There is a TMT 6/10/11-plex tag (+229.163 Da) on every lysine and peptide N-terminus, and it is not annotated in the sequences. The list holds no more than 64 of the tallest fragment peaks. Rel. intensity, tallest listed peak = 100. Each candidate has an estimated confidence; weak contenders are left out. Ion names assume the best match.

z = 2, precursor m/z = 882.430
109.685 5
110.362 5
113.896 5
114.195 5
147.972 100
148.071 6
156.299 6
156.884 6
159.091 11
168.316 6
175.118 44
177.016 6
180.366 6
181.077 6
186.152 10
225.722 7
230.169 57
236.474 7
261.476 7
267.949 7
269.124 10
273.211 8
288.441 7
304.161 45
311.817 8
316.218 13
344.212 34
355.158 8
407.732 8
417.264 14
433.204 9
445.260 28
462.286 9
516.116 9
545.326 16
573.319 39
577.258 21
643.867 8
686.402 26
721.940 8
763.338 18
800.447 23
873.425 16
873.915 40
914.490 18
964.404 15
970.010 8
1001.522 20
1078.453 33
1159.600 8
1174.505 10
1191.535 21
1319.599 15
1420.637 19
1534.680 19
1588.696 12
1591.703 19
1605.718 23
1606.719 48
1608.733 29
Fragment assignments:
| m/z | ion |
|---|---|
| 175.118 | y1 +R |
| 304.161 | y2 +E |
| 433.204 | y3 +E |
| 577.258 | y5 +GS |
| 763.338 | y6 +W |
| 964.404 | y8 +NS |
| 1078.453 | y9 +N |
| 1191.535 | y10 +I |
| 1319.599 | y11 +Q |
| 1420.637 | y12 +T |
| 344.212 | b1 +N |
| 445.260 | b2 +T |
| 573.319 | b3 +Q |
| 686.402 | b4 +I |
| 800.447 | b5 +N |
| 914.490 | b6 +N |
| 1001.522 | b7 +S |
| 1174.505 | y10-NH3 |
| 316.218 | a1 |
| 417.264 | a2 |
| 545.326 | a3 |
| 873.425 | precursor-H2O^2+ |
| 873.915 | precursor-NH3^2+ |
| 159.091 | imm W |
| 230.169 | whole tag |
Peptide candidates:
1) NTQINNSWGSEER: 0.99
Molecular formula: C70[13C]4H115N22[15N]O27
Monoisotopic mass: 1762.8437 Da
Matched intensity: 57%
Bond coverage: 11 of 12
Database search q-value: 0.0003
Source protein: Galectin (LGALS9, A0A8C0T666)
Neutral mass: 1762.845 Da
Order taken from the database: G9-S10

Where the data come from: Organism(s): Canis lupus familiaris. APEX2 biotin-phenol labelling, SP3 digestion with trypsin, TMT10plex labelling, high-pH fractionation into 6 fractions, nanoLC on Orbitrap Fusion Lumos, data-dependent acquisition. Conditions of this sample: strain: MDCK-II. Protease: trypsin. Which instrument? Orbitrap Fusion Lumos.